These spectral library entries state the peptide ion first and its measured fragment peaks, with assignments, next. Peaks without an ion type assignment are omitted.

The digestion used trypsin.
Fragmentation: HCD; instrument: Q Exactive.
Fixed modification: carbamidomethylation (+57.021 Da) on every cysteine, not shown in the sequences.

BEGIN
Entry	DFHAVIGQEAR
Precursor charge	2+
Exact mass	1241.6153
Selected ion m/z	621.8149
# m/z;int;annotation
980.520;119;y9
843.470;784;y8
772.432;540;y7
673.363;559;y6
570.265;300;b5
564.304;149;y10 2+
560.274;395;y5
490.768;713;y9 2+
471.199;454;b4
400.162;613;b3
382.151;147;b3-H2O
341.220;151;int AVIG
246.156;197;y2
235.108;104;a2
213.160;191;int VI
209.104;185;int HA
185.165;334;int VI-CO
175.119;522;y1
171.113;123;int AV
143.118;329;int AV-CO
120.081;234;F immonium
110.072;577;H immonium
102.055;150;E immonium
101.072;343;Q immonium
86.097;999;L/I immonium
END
Estimated confidence: 99%